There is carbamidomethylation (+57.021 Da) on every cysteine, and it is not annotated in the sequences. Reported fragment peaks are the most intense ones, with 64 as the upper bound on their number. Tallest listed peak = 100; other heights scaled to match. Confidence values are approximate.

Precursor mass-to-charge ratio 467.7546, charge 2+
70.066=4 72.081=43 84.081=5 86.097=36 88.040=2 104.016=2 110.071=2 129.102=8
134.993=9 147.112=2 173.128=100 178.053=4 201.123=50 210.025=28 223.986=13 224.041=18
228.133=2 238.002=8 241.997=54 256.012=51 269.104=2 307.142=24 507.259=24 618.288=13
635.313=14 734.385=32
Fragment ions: immonium V (72.08); immonium K-NH3 (84.08); immonium L/I (86.10); y1-H2O (129.10); y1 (147.11); a2 (173.13); b2 (201.12); int. VQ (228.13); y2 (307.14); y4 (507.26); y5-NH3 (618.29); y5 (635.31); y6 (734.39)
What it could be:
- SLVQSICK: 0.99
PTMs: only the fixed ones; Calculated mass: 933.4954 Da; Bond coverage: 5 of 7; Source protein: Uncharacterized protein (PP_1961, Q88LH1); Taxon: Pseudomonas putida; Measured neutral mass: 933.495 Da

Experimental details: The sample is from Pseudomonas putida KT2440. Conditions of this sample: strain: PaW85 (KT2440 isogenic); material: whole cells; genotype: rluA deletion; medium: M9 glucose + casamino acids; time: mid-log phase. Digestion of the proteins employed trypsin. Instrument: LTQ Orbitrap XL.